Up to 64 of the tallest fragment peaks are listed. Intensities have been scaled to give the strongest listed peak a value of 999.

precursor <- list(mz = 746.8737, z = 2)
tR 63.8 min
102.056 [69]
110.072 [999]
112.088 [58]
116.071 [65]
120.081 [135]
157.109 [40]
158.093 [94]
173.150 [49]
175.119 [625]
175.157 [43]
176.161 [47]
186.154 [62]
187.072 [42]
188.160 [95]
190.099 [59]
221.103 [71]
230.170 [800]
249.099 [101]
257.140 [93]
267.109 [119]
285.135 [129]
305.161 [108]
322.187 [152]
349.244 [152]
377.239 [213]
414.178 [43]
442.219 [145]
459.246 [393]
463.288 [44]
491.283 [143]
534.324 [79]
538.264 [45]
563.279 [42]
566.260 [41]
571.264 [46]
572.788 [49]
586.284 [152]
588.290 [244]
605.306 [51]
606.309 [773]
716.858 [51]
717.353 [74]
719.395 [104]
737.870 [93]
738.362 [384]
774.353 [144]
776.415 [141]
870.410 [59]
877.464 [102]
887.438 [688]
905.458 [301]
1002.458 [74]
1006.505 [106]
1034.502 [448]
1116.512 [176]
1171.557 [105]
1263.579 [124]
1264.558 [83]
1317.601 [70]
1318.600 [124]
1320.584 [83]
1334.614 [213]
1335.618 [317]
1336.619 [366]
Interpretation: [+229.1629]-FNDLGEEHFR
Probability: 99%
Chemical formula: C64[13C]4H98N17[15N]O20
Theoretical neutral mass: 1491.7309 Da
Error: +1.3 ppm
Share of listed intensity explained: 79%
Cleavages seen: 9 of 9
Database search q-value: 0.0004
Organism: Felis catus
Ion assignments:
175.119  y1
322.187  y2
459.246  y3
588.290  y4
774.353  y6
887.438  y7
1002.458  y8
1116.512  y9
377.239  b1
491.283  b2
606.309  b3
719.395  b4
776.415  b5
905.458  b6
1034.502  b7
1171.557  b8
586.284  b8²⁺
157.109  y1-H2O
158.093  y1-NH3
305.161  y2-NH3
442.219  y3-NH3
571.264  y4-NH3
870.410  y7-NH3
349.244  a1
463.288  a2
877.464  a6
1006.505  a7
737.870  p-H2O²⁺
738.362  p-NH3²⁺
187.072  int GE
249.099  int EH-H2O
257.140  int HF-CO
267.109  int EH
285.135  int HF
414.178  int EHF
102.056  Imm-E
110.072  Imm-H
112.088  Imm-R-NH3
120.081  Imm-F
230.170  whole tag

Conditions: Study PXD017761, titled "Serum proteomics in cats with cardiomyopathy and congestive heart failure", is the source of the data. The sample was sourced from Felis catus. Conditions of this sample: material: serum. Digested with trypsin. Tandem mass spectra were obtained on Q Exactive.